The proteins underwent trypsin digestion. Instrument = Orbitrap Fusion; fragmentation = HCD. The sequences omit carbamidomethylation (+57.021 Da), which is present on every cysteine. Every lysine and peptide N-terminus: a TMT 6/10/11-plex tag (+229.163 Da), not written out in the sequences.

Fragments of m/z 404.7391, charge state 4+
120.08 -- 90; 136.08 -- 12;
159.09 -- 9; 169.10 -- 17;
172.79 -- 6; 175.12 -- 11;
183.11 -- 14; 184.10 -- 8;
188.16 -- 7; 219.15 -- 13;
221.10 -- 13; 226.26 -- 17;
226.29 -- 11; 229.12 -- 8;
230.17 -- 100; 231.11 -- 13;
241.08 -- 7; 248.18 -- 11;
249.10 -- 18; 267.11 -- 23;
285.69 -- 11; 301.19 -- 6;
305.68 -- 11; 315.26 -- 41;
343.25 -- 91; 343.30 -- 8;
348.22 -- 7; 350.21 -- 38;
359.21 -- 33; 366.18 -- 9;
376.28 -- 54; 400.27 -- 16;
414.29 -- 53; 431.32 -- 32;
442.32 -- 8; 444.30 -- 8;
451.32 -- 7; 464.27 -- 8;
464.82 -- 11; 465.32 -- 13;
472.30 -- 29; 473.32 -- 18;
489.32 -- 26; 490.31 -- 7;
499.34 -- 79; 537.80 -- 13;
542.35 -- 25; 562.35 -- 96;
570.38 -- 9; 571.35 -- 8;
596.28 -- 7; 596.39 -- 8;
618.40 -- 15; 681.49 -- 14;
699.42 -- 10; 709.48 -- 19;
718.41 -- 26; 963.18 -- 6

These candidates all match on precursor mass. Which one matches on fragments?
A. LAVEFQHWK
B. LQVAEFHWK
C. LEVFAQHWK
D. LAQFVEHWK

D. Looking at matched b and y ions, we get 6 for A, 6 for B, 6 for C and 9 for D.

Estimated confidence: very high
Fragment ions: 376.28: y1; 562.35: y2; 699.42: y3; 350.21: y3++; 464.27: y5++; 537.80: y6++; 343.25: b1; 414.29: b2; 542.35: b3; 315.26: a1; 229.12: internal VE; 249.10: internal EH-H2O; 267.11: internal EH; 120.08: imm. F; 159.09: imm. W; 230.17: tag ion